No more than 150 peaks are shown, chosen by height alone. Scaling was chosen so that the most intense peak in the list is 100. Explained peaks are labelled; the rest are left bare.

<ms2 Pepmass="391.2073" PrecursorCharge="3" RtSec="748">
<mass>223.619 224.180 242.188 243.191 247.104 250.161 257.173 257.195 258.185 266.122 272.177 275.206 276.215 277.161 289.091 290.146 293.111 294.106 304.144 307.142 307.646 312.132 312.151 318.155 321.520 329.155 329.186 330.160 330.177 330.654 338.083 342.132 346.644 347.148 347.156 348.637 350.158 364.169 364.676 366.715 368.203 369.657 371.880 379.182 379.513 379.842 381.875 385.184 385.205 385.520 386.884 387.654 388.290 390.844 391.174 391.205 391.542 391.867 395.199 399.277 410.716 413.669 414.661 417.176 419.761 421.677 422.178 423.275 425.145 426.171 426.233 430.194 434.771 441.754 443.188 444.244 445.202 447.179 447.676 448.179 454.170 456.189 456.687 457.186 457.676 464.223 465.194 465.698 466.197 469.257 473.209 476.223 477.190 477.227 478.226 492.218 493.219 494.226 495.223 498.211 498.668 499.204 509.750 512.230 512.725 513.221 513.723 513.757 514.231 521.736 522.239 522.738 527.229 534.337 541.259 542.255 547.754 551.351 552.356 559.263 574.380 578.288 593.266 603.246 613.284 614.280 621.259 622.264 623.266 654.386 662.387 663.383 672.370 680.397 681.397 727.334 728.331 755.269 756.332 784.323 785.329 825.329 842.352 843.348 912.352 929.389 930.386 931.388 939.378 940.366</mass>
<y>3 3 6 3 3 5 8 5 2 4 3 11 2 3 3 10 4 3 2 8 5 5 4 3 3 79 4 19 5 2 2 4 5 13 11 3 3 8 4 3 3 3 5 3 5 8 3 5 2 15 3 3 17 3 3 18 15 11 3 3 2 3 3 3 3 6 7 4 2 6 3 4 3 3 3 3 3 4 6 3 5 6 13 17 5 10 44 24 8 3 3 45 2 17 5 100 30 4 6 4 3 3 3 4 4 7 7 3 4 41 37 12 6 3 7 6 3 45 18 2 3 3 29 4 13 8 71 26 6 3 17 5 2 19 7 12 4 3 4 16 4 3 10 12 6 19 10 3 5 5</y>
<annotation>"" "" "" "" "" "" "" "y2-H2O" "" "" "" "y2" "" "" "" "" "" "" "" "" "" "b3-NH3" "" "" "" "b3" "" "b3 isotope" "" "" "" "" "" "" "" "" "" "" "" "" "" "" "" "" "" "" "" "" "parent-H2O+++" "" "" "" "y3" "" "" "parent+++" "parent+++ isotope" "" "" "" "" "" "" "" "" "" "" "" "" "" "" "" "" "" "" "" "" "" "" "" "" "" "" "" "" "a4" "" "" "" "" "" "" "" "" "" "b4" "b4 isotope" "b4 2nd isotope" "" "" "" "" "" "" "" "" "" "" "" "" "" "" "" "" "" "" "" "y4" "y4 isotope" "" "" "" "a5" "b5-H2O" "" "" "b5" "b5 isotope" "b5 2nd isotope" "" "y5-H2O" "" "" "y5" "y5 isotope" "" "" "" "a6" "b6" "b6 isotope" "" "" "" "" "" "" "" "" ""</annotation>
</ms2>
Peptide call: RGDYEYIKK [high, 99%]
Calculated monoisotopic mass: 1170.6033 Da | Precursor error: -2.8 ppm | Intensity explained: 42% | Backbone bonds with an ion: 5 of 8 | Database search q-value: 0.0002 | Measured neutral mass: 1170.600 Da | Order not shown by the fragments: R1-D3

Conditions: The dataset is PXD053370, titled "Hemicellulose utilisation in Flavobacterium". Species: Flavobacterium sp. F52. Sample details: material: whole cells; medium: minimal A medium with glucose. Digestion: trypsin. The mass spectrometer was Orbitrap Fusion.